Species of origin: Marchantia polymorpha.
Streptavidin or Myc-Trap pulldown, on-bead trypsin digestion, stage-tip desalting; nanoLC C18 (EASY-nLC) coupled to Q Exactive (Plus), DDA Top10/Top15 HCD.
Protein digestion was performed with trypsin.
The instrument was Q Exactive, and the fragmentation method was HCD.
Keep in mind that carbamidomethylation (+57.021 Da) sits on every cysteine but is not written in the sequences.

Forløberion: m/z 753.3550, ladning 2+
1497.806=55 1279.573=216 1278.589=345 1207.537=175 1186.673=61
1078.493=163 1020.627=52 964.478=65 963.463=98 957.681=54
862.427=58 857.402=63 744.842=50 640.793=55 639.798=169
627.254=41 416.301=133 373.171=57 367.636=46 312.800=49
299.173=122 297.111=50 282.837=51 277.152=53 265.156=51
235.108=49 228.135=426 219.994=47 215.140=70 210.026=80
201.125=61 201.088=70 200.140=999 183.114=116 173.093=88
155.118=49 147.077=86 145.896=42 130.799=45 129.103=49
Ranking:
1) NIAEDTSDEDLRK: 99%
Modified residues: none | Calculated monoisotopic mass: 1504.7005 Da | Mass error: -3.4 ppm | Intensity explained: 65% | Cleavages seen: 6 of 12 | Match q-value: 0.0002 | Observed mass: 1504.695 Da | Order not shown by the fragments: N1-I2, S7-D10, L11-K13
Matched peaks: a2 = 200.14 | b2 = 228.14 | y11 = 1278.59 | y10 = 1207.54 | y11²⁺ = 639.80 | y9 = 1078.49 | y3 = 416.30 | b3 = 299.17 | y8 = 963.46 | int AE-CO = 173.09 | int AE = 201.09 | y7 = 862.43 | prec-NH3²⁺ = 744.84 | y1-H2O = 129.10 | b6-NH3 = 627.25